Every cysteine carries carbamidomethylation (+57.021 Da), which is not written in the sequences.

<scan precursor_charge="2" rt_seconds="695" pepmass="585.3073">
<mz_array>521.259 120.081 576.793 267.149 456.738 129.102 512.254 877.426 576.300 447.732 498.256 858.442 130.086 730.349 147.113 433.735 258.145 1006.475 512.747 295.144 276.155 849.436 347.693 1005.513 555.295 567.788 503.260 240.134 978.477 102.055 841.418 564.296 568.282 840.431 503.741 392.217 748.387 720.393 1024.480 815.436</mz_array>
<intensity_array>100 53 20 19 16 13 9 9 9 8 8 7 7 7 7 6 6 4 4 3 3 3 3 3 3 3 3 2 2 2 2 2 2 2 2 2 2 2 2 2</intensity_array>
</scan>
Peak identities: 147.11 (y1), 276.16 (y2), 295.14 (b2), 347.69 (b5++), 447.73 (b7++), 512.25 (b8++), 129.10 (y1-H2O), 130.09 (y1-NH3), 258.15 (y2-H2O), 858.44 (y7-NH3), 1005.51 (y8-NH3), 503.26 (y8-NH3++), 748.39 (b6-NH3), 877.43 (b7-NH3), 1006.48 (b8-NH3), 503.74 (b8-NH3++), 267.15 (a2), 576.30 (precursor-H2O++), 576.79 (precursor-NH3++), 102.06 (imm. E), 120.08 (imm. F)
Top candidate: FFSRRAEEK (prob. 0.99)
Precursor error: +1.0 ppm | Matched intensity: 53% | Cleavages seen: 4 of 8 | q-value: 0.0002 | Protein: Large ribosomal subunit protein uL15 (Rpl27a, P14115) | Location: 128-136 | Observed mass: 1168.600 Da | Order not shown by the fragments: S3-R5, A6-E7

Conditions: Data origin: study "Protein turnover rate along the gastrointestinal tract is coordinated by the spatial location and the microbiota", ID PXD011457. Taxon: Mus musculus. Experimental condition: fraction: SAX fraction pH 11. Cleavage enzyme: trypsin. These are HCD spectra.